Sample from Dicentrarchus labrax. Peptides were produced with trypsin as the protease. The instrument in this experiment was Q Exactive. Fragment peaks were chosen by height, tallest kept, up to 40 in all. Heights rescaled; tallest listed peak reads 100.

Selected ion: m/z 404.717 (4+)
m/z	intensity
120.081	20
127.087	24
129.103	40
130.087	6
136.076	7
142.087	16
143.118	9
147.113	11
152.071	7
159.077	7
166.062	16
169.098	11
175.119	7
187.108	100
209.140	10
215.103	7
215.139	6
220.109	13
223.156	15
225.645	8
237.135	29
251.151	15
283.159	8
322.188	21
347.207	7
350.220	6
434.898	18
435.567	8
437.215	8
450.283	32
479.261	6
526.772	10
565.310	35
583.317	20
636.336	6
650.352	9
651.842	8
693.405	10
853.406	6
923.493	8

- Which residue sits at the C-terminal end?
  Lysine, written K.

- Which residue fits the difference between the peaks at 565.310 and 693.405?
  Taking the difference yields 128.095, in agreement with lysine (K), residue mass 128.095.

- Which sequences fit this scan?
  DVVHIETEKDFRK (secure)

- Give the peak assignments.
  - y1, 147.113
- y3, 450.283
- y3^2+, 225.645
- y4, 565.310
- y4^2+, 283.159
- y5, 693.405
- y5^2+, 347.207
- y7, 923.493
- y8^2+, 526.772
- y9^2+, 583.317
- y10^2+, 651.842
- y10^3+, 434.898
- b2, 215.103
- y1-H2O, 129.103
- y1-NH3, 130.087
- a2, 187.108
- internal VH-CO, 209.140
- internal HI-CO, 223.156
- internal VH, 237.135
- internal HI, 251.151
- internal VHI, 350.220
- internal VHIE, 479.261
- immonium F, 120.081

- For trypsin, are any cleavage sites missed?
  2, on the C-terminal side of K9 and R12.